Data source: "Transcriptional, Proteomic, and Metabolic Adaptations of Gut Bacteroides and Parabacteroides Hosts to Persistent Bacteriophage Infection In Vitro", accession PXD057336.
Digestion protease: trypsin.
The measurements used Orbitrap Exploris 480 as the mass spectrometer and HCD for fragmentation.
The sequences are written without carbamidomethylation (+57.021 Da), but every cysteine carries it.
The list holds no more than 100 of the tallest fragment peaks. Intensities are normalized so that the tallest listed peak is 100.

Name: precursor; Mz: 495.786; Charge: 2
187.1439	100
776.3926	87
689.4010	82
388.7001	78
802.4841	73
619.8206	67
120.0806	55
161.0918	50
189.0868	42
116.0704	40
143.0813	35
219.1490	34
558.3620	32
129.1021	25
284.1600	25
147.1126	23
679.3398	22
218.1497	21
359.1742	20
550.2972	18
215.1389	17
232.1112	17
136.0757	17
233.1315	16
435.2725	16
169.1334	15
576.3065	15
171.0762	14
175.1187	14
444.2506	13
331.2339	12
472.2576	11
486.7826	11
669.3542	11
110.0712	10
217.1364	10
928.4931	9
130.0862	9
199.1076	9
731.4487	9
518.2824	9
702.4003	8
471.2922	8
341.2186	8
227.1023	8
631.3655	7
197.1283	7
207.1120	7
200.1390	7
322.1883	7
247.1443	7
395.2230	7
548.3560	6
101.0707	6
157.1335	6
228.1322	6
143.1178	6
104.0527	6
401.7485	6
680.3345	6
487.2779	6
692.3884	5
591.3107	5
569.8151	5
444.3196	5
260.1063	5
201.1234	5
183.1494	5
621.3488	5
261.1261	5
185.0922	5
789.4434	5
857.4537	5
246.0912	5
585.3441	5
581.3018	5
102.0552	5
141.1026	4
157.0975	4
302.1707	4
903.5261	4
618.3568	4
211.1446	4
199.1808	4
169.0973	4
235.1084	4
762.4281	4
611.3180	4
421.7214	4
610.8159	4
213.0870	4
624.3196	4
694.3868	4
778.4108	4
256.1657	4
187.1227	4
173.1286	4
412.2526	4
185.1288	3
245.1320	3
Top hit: STLMNLLAK
Match confidence: 75%
Alternatives: STIMNLLAK (25%)
The I/L forms fit the peaks equally well.
Observed mass: 989.557 Da
Peak identities, taking the likeliest candidate: y6 = 689.40, y7 = 802.48, a2 = 161.09, b2 = 189.09, y5 = 558.36, y1-H2O = 129.10, b3-H2O = 284.16, y1 = 147.11, y2 = 218.15, internal-LMN = 359.17, b2-H2O = 171.08, y3 = 331.23, internal-LMNL = 472.26, parent-H2O++ = 486.78, y1-NH3 = 130.09, internal-NLL = 341.22, y2-H2O = 200.14, immonium M = 104.05, y7++ = 401.75, y4 = 444.32, y2-NH3 = 201.12, b3 = 302.17, y8 = 903.53, internal-NLLA = 412.25
Probable co-eluting peptide: TIPEDLFR/2 at m/z 495.77, with y1 = 175.12, b2 = 215.14, y2 = 322.19, y3 = 435.27, y4 = 550.30, y5 = 679.34, y6 = 776.39